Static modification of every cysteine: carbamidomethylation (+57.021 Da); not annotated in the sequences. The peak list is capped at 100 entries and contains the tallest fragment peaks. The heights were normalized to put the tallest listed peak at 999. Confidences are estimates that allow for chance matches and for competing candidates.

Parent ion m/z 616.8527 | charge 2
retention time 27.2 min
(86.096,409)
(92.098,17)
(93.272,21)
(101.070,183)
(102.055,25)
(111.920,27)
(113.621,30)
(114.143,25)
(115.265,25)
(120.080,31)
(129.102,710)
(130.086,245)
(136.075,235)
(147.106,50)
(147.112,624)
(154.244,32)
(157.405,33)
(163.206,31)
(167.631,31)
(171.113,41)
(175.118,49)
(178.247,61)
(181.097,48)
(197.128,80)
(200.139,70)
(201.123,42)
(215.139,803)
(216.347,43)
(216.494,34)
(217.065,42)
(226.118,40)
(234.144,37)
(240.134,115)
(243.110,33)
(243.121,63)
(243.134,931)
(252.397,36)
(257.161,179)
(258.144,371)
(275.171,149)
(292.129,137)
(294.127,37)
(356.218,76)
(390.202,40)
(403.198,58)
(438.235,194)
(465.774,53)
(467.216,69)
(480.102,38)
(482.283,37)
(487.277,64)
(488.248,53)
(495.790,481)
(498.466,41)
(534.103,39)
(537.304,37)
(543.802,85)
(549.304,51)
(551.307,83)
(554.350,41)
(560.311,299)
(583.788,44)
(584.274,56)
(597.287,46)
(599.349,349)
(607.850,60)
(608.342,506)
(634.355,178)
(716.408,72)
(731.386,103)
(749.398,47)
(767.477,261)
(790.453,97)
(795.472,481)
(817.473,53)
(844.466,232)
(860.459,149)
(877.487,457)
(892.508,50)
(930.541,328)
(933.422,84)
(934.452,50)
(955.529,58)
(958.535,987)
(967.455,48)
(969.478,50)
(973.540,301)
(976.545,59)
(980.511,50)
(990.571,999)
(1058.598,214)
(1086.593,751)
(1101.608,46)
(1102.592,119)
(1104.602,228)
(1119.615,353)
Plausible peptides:
  LELSRPVYQK (near certain, 99%)
Mods: none
Chemical formula: C56H93N15O16
Calculated monoisotopic mass: 1231.6925 Da
Error: -1.3 ppm
Intensity explained: 82%
Bonds covered: 9 of 9
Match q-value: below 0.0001
Peak assignments: 990.571 is y_8, 958.535 is b_8, 243.134 is b_2, 215.139 is a_2, 1086.593 is b_9, 129.102 is y_1-H2O, 147.112 is y_1, 608.342 is precursor-NH3(2+), 795.472 is b_7, 495.790 is y_8(2+), 877.487 is y_7, 86.096 is immonium L/I, 258.144 is y_2-NH3, 1119.615 is y_9, 599.349 is b_5, 930.541 is a_8, 973.540 is y_8-NH3, 560.311 is y_9(2+), 767.477 is a_7, 130.086 is y_1-NH3, 136.075 is immonium Y, 1058.598 is a_9, 438.235 is y_3, 101.070 is immonium Q, 257.161 is y_2-H2O, 634.355 is y_5, 860.459 is y_7-NH3, 275.171 is y_2, 292.129 is int YQ, 1102.592 is y_9-NH3, 790.453 is y_6, 543.802 is b_9(2+), 551.307 is y_9-H2O(2+), 197.128 is int PV, 356.218 is b_3, 487.277 is y_8-NH3(2+), 607.850 is precursor-H2O(2+), 488.248 is int PVYQ, 1101.608 is y_9-H2O, 201.123 is int LS, 537.304 is y_4, 102.055 is immonium E

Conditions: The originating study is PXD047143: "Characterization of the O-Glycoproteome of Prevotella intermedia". Sample organism: Prevotella intermedia ATCC 25611 = DSM 20706. Experimental condition: strain: ATCC 25611. The peptides come from proteins digested with trypsin. Tandem mass spectra were obtained on Orbitrap Fusion Lumos.